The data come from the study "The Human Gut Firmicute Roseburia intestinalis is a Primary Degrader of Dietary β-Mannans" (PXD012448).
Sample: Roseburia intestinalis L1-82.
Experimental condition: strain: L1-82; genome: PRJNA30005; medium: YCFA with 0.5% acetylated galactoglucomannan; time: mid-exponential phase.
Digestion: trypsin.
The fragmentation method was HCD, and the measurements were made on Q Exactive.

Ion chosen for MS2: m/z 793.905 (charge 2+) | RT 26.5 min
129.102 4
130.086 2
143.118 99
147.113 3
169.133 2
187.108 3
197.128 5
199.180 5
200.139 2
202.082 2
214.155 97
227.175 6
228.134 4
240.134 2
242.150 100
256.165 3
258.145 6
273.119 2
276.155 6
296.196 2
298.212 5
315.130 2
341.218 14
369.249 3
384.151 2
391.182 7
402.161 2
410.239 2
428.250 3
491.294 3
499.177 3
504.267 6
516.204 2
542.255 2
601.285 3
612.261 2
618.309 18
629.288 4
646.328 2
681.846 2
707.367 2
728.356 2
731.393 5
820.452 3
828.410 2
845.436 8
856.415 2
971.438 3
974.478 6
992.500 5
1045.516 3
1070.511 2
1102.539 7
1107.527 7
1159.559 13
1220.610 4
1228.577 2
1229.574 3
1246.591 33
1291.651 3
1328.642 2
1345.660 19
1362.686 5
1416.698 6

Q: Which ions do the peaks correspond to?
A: y1-H2O (129.102) | y1-NH3 (130.086) | a1 (143.118) | y1 (147.113) | internal VS (187.108) | internal NI-CO (200.139) | internal SGG (202.082) | a2 (214.155) | internal NI (228.134) | b2 (242.150) | y2-H2O (258.145) | internal SGGA (273.119) | y2 (276.155) | internal AEN (315.130) | b3 (341.218) | y3 (391.182) | b4-H2O (410.239) | b4 (428.250) | y4 (504.267) | y5-NH3 (601.285) | y5 (618.309) | y6 (731.393) | y7-NH3 (828.410) | y7 (845.436) | b9 (856.415) | y8 (974.478) | y9 (1045.516) | y10 (1102.539) | y11 (1159.559) | y12-H2O (1228.577) | y12-NH3 (1229.574) | y12 (1246.591) | y13-NH3 (1328.642) | y13 (1345.660) | y14 (1416.698)

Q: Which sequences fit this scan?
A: [+57.0215]-LAVSGGAENINLDEK
Posterior probability: 85%

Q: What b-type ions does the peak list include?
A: b2, b3, b4 and b9.